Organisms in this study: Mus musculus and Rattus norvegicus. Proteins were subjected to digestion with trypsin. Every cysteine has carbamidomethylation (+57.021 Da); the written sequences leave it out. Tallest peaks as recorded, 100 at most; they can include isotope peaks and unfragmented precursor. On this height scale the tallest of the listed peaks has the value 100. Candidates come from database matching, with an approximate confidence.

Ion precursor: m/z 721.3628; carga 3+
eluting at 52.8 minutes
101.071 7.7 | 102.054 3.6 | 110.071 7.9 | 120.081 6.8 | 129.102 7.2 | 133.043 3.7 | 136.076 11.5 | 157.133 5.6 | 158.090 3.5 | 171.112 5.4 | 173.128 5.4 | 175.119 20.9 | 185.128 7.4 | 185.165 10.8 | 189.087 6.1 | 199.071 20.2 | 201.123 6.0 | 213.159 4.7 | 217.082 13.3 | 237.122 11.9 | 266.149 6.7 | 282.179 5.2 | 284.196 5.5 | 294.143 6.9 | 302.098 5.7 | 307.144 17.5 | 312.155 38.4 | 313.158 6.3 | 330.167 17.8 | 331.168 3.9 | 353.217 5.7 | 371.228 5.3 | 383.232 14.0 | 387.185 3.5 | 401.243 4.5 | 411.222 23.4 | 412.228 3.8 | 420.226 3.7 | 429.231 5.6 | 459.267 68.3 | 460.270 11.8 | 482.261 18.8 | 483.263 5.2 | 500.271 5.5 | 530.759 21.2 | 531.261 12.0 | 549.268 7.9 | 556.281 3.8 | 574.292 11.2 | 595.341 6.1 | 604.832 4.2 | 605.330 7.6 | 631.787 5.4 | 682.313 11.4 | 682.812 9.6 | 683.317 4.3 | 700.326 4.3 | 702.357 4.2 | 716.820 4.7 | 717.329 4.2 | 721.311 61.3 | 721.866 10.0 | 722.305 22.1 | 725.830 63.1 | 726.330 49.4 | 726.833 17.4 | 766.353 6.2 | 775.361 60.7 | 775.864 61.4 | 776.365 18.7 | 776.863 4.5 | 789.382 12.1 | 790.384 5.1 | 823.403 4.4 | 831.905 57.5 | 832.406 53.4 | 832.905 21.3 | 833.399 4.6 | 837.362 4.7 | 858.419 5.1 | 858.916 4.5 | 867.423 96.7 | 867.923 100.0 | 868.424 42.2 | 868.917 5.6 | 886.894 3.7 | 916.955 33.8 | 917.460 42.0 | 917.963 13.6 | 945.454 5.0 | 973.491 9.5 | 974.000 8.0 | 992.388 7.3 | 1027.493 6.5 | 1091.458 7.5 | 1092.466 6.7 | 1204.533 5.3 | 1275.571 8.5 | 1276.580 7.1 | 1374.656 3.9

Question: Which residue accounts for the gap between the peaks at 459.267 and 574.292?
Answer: For a gap of 115.025, the match is asparagine (N) with deamidation, with residue mass 115.027.

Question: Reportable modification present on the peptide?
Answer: Yes, record deamidation on N17.

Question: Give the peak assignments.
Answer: 175.119 (y1 +R), 459.267 (y4 +GQV), 574.292 (y5 +N(+0.98)), 702.357 (y7 +GA), 789.382 (y8 +S), 530.759 (y10²⁺ +RD), 631.787 (y12²⁺ +SD), 682.313 (y13²⁺ +T), 725.830 (y14²⁺ +S), 775.361 (y15²⁺ +V), 831.905 (y16²⁺ +L), 867.423 (y17²⁺ +A), 916.955 (y18²⁺ +V), 973.491 (y19²⁺ +L), 217.082 (b2 +ES), 330.167 (b3 +L), 429.231 (b4 +V), 500.271 (b5 +A), 158.090 (y1-NH3), 716.820 (y14-H2O²⁺), 766.353 (y15-H2O²⁺), 858.419 (y17-H2O²⁺), 199.071 (b2-H2O), 312.155 (b3-H2O), 411.222 (b4-H2O), 482.261 (b5-H2O), 595.341 (b6-H2O), 102.054 (a1), 189.087 (a2), 157.133 (int AL-CO), 171.112 (int VA), 173.128 (int SL-CO), 185.128 (int AL), 185.165 (int LV-CO), 201.123 (int SL), 213.159 (int LV), 284.196 (int LVA), 371.228 (int SLVA), 101.071 (immonium Q), 313.158 (b3-H2O isotope), 331.168 (b3 isotope), 412.228 (b4-H2O isotope), 460.270 (y4 isotope), 483.263 (b5-H2O isotope), 531.261 (y10²⁺ isotope), 682.812 (y13²⁺ isotope), 683.317 (y13²⁺ 2nd isotope), 726.330 (y14²⁺ isotope), 726.833 (y14²⁺ 2nd isotope), 775.864 (y15²⁺ isotope), 776.365 (y15²⁺ 2nd isotope), 776.863 (y15²⁺ 3rd isotope), 790.384 (y8 isotope), 832.406 (y16²⁺ isotope), 832.905 (y16²⁺ 2nd isotope), 858.916 (y17-H2O²⁺ isotope), 867.923 (y17²⁺ isotope), 868.424 (y17²⁺ 2nd isotope), 917.460 (y18²⁺ isotope), 917.963 (y18²⁺ 2nd isotope), 974.000 (y19²⁺ isotope)

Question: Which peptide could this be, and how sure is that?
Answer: ESLVALVSTSDRDSGAN(+0.98)GQVR, probability 0.99

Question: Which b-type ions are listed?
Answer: b2, b3, b4 and b5.

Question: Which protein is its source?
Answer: Protocadherin-8 (Pcdh8, Q7TSK3, Mus musculus), residues 408 to 428 (shared; other genes: 1).

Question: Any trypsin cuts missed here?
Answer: The sequence shows 1: after R12.

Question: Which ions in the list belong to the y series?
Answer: y1, y4, y5, y7, y8, y10, y12, y13, y14, y15, y16, y17, y18 and y19.